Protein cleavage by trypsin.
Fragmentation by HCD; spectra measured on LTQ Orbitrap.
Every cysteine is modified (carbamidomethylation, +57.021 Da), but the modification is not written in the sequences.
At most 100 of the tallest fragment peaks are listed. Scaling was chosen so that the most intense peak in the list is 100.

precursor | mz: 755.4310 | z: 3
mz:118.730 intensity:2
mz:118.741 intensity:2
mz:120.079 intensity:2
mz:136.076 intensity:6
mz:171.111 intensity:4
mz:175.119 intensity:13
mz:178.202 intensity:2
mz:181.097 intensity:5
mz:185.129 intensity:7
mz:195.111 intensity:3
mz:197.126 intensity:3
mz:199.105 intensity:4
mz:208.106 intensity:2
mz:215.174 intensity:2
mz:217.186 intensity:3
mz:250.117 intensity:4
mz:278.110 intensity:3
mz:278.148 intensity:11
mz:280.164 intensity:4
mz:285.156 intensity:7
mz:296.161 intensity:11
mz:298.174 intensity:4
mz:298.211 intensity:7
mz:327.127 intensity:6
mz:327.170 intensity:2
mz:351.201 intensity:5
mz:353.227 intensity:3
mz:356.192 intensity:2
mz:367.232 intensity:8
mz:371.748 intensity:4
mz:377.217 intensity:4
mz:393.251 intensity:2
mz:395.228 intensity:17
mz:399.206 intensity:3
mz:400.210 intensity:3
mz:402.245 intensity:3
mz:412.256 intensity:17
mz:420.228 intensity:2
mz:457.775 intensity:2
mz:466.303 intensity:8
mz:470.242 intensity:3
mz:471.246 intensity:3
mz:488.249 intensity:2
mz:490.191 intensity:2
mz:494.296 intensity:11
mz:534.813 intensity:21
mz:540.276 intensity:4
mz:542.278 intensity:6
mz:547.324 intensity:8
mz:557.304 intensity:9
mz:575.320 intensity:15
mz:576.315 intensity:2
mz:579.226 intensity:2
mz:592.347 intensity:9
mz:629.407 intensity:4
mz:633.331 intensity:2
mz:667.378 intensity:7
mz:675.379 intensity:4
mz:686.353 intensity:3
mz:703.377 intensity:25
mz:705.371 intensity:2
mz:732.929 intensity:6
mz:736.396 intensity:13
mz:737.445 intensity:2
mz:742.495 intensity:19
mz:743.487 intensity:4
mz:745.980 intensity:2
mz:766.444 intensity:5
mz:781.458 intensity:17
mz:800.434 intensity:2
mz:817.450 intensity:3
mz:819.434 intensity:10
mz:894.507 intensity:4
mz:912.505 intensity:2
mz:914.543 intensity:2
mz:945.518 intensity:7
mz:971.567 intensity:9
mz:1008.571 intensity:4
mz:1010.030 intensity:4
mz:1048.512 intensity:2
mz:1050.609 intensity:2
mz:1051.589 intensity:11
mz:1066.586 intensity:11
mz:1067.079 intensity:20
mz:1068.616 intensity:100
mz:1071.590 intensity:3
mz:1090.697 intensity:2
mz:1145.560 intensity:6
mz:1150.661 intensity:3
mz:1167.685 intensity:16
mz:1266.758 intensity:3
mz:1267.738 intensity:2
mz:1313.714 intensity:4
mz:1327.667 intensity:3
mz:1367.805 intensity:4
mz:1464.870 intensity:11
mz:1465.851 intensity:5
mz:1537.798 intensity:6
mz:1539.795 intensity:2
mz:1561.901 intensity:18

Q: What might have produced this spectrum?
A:
1. [Dimethyl]-VGINYQPPTVVPGGDLAK[Dimethyl]VQR, 0.90

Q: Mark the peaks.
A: y10 = 1068.616, b6 = 703.377, y10^2 = 534.813, y6 = 742.495, y15 = 1561.901, y15^2 = 781.458, b4-NH3 = 395.228, b4 = 412.256, y11 = 1167.685, b5 = 575.320, y1 = 175.119, int(PPT-H2O) = 278.148, int(PPTVV) = 494.296, y10-NH3 = 1051.589, y14 = 1464.870, int(PPT) = 296.161, y9 = 971.567, b5-H2O = 557.304, a5 = 547.324, b2 = 185.129, b3 = 298.211, int(GIN) = 285.156, imm Y = 136.076, y14^2 = 732.929, int(PTV) = 298.174, y6^2 = 371.748, int(PTV-H2O) = 280.164, a6 = 675.379, int(GI) = 171.111, y13 = 1367.805, y5 = 629.407, b6-NH3 = 686.353, y12 = 1266.758, y3 = 402.245, y11-NH3 = 1150.661, y8 = 914.543, y10-H2O = 1050.609, y8^2 = 457.775, b7 = 800.434

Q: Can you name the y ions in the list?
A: y1, y3, y5, y6, y8, y9, y10, y11, y12, y13, y14 and y15.